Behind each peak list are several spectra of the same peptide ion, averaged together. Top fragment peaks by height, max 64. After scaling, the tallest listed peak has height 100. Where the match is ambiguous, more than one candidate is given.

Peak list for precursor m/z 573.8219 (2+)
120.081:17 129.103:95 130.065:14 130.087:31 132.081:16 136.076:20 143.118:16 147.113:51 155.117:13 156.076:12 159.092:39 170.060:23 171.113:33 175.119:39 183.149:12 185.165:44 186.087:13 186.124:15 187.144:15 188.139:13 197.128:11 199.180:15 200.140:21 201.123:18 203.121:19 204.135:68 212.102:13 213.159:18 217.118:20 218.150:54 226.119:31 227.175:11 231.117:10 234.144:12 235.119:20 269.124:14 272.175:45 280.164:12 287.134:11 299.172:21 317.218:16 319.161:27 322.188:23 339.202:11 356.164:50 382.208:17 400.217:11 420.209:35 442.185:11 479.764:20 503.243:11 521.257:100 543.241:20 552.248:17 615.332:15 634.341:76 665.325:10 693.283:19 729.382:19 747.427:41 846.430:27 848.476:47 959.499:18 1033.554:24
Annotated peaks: y1 +K (147.113), y2 +G (204.135), y3 +D (319.161), y4 +T (420.209), y5 +T (521.257), y6 +I (634.341), y7 +L (747.427), y8 +T (848.476), y10 +GQ (1033.554), b2 +LG (171.113), b3 +Q (299.172), b4 +T (400.217), y1-H2O (129.103), y1-NH3 (130.087), y2-H2O (186.124), y5-H2O (503.243), y9-NH3 (959.499), y9-H2O(2+) (479.764), b4-H2O (382.208), a2 (143.118), int GQT-H2O (269.124), int GQT (287.134)
Proposed sequence: LGQTLITTDGK
Probability correct: 99%
Modifications: none
Formula: C49H87N13O18
Calculated monoisotopic mass: 1145.6292 Da
Share of listed intensity explained: 48%
Bond coverage: 10 of 10
Species: Escherichia coli

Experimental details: The sample material stems from Escherichia coli. Fragmentation used: HCD.